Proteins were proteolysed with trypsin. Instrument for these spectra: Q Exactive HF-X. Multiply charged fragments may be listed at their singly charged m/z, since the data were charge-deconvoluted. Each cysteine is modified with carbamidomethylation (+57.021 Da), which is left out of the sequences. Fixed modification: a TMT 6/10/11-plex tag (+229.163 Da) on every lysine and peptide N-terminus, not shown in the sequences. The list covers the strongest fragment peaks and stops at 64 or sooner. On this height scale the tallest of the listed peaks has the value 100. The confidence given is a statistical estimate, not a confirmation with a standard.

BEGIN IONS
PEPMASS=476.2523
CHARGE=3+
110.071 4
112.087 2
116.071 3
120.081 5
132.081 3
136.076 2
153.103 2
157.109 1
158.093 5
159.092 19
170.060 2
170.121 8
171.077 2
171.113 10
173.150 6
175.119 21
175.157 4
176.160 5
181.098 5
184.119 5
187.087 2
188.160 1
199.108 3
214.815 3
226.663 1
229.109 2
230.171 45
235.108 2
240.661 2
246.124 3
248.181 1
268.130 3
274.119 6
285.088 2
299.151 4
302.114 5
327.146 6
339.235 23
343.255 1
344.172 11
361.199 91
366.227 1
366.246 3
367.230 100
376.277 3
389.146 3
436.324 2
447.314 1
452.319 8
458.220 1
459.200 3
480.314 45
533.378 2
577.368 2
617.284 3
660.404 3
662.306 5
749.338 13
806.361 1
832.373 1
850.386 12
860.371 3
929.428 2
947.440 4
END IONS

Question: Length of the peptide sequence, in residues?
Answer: 9 residues long.

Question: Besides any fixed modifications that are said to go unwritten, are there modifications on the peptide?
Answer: No, none to report.

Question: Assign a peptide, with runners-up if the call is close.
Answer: HLPTSWDWR
Estimated confidence: 99%

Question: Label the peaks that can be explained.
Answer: 110.071: imm(H), 112.087: imm(R-NH3), 157.109: y1-H2O, 158.093: y1-NH3, 159.092: imm(W), 171.113: internal-PT-CO, 175.119: y1, 181.098: internal-PT-H2O, 184.119: b1 2+, 199.108: internal-PT, 230.171: whole tag, 240.661: b2 2+, 246.124: internal-SW-CO, 274.119: internal-SW, 302.114: internal-WD, 339.235: a1, 344.172: y2-NH3, 361.199: y2, 367.230: b1, 389.146: internal-SWD, 452.319: a2, 458.220: y3-H2O, 459.200: y3-NH3, 480.314: b2, 577.368: b3, 660.404: b4-H2O, 662.306: y4, 749.338: y5, 832.373: y6-H2O, 850.386: y6, 929.428: y7-H2O, 947.440: y7